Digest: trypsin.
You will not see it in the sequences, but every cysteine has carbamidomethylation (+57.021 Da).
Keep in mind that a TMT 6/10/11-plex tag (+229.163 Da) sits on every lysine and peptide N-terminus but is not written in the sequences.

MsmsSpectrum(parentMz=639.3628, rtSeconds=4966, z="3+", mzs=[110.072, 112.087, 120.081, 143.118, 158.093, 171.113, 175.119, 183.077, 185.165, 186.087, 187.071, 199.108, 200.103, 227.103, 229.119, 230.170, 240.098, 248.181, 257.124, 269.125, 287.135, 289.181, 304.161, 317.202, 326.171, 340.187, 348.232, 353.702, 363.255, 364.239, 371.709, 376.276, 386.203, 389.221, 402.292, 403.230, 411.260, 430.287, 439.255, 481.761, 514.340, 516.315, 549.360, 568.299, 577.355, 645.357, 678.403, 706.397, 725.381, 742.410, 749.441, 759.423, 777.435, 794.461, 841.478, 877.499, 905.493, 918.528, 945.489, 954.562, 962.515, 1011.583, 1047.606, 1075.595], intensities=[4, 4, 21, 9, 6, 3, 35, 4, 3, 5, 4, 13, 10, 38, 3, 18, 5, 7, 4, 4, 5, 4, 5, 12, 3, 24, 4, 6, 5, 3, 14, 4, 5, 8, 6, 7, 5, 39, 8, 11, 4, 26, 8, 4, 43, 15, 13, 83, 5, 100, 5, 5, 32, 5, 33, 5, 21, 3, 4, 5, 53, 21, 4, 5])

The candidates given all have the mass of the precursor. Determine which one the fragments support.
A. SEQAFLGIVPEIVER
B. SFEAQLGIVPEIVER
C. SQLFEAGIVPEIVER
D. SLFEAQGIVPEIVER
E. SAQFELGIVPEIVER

Result: D, SLFEAQGIVPEIVER. The counts of b and y ions that match are 14 for A, 14 for B, 14 for C, 18 for D and 14 for E.

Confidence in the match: secure
Assigned peaks: 112.087 is immonium R-NH3; 120.081 is immonium F; 143.118 is int GI-CO; 158.093 is y1-NH3; 171.113 is int GI; 175.119 is y1; 186.087 is int QG; 199.108 is int PE-CO; 200.103 is int AQ; 227.103 is int PE; 229.119 is int VE; 230.170 is tag ion; 257.124 is int AQG; 287.135 is y2-NH3; 304.161 is y2; 317.202 is b1; 326.171 is int VPE; 340.187 is int PEI; 371.709 is y6 2+; 386.203 is y3-NH3; 402.292 is a2; 403.230 is y3; 430.287 is b2; 439.255 is int IVPE; 516.315 is y4; 549.360 is a3; 568.299 is int PEIVE; 577.355 is b3; 645.357 is y5; 678.403 is a4; 706.397 is b4; 725.381 is y6-NH3; 742.410 is y6; 749.441 is a5; 759.423 is b5-H2O; 777.435 is b5; 841.478 is y7; 877.499 is a6; 905.493 is b6; 945.489 is b7-NH3; 954.562 is y8; 962.515 is b7; 1011.583 is y9; 1047.606 is a8; 1075.595 is b8